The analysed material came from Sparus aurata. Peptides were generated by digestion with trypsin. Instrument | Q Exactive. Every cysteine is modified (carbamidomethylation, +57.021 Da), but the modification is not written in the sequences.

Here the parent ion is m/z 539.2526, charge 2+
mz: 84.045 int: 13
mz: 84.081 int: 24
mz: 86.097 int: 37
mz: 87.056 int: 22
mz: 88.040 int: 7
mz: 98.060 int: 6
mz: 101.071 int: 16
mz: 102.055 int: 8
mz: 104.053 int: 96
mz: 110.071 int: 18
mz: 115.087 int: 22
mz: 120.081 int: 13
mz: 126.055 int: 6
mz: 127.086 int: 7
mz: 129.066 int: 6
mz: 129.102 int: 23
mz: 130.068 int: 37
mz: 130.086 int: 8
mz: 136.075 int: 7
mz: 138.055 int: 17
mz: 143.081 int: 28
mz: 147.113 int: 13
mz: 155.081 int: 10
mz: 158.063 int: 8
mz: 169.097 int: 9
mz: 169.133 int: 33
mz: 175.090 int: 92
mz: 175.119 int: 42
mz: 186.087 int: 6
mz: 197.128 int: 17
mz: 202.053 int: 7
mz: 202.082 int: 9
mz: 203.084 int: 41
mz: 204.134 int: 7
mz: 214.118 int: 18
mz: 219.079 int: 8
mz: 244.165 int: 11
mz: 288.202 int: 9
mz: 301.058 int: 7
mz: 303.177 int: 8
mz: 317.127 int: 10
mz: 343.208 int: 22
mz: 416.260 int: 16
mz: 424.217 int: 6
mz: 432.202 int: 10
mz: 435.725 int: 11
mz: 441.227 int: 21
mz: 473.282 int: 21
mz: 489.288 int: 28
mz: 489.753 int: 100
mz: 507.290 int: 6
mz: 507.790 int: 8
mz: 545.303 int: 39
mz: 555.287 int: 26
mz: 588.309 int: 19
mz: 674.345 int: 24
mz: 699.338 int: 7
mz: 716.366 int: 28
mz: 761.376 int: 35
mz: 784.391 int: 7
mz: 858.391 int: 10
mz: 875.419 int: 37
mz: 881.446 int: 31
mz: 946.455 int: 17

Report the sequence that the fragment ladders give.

Charge 2+ and m/z 539.2526 put the neutral mass of the precursor at 1076.491 Da.

The y ladder begins at 19.018 (water plus a proton) and is read from the C-terminus:
y1 175.119: +156.101 = R
y2 288.202: +113.083 = L/I
y3 416.260: +128.058 = Q
y4 545.303: +129.043 = E
y5 674.345: +129.042 = E
y6 761.376: +87.031 = S
y7 875.419: +114.043 = N
y8 946.455: +71.036 = A
Gap between the last y ion and the whole peptide (MH+): 131.04 = M

From a start of one proton (1.007), the b ions read from the N-terminal end:
b2 203.084: +202.077 = perhaps A + M, or D + S, or T + T (order unknown)
b3 317.127: +114.043 = N

Peptide matched to the spectrum: MANSEEQLR, computed mass 1076.492 Da. The steps do not tell L from I, so the letters chosen there are not shown by the ladders.

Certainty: 99%
Matched peaks:
* 84.045 = imm. E-H2O
* 86.097 = imm. L/I
* 87.056 = imm. N
* 101.071 = imm. Q
* 102.055 = imm. E
* 104.053 = imm. M
* 175.090 = a2
* 175.119 = y1
* 203.084 = b2
* 288.202 = y2
* 317.127 = b3
* 416.260 = y3
* 545.303 = y4
* 674.345 = y5
* 761.376 = y6
* 858.391 = y7-NH3
* 875.419 = y7
* 946.455 = y8
Probably mixed in: VPPTQPDAPR (2+, m/z 539.29): b2 197.128, y3 343.208, y5 555.287, y7 784.391, y8 881.446